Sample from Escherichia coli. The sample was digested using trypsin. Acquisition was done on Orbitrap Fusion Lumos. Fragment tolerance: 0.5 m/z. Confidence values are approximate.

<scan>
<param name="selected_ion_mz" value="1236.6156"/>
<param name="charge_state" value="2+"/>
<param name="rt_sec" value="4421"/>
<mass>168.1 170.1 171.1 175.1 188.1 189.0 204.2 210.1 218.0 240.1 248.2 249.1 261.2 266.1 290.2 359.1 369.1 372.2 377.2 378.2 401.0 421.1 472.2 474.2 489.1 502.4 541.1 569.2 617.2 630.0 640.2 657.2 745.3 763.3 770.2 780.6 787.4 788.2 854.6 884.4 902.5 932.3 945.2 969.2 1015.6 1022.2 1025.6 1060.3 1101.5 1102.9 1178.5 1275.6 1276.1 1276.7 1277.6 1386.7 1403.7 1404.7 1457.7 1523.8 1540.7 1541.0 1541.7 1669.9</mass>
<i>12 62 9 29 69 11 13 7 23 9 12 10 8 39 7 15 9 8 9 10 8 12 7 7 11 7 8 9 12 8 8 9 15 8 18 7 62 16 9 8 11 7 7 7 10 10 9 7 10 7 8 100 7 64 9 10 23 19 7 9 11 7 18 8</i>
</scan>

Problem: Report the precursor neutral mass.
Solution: The calculation (m/z − 1.00728) × 2 returns 2471.217 Da.

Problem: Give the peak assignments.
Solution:
175.1	y1 +R
290.2	y2 +D
787.4	y6
902.5	y7 +D
1015.6	y8 +L
1178.5	y9 +Y
1275.6	y10 +P
1403.7	y11 +K
1540.7	y12 +H
401.0	b4
472.2	b5 +A
657.2	b7 +NA
932.3	b9 +FQ
1457.7	b13
884.4	y7-H2O
1386.7	y11-NH3
1523.8	y12-NH3
569.2	b6-NH3
640.2	b7-NH3
1404.7	y11 iso1

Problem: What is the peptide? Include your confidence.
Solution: GDIDANAFQHKPYLDQQLKDR [0.99]

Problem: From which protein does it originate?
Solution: D-methionine-binding lipoprotein MetQ (metQ, Q8X8V9), residues 79 to 99.

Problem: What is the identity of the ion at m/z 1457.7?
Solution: m/z 1457.7 represents b13, namely the first 13 residues (GDIDANAFQHKPY), charge 1+.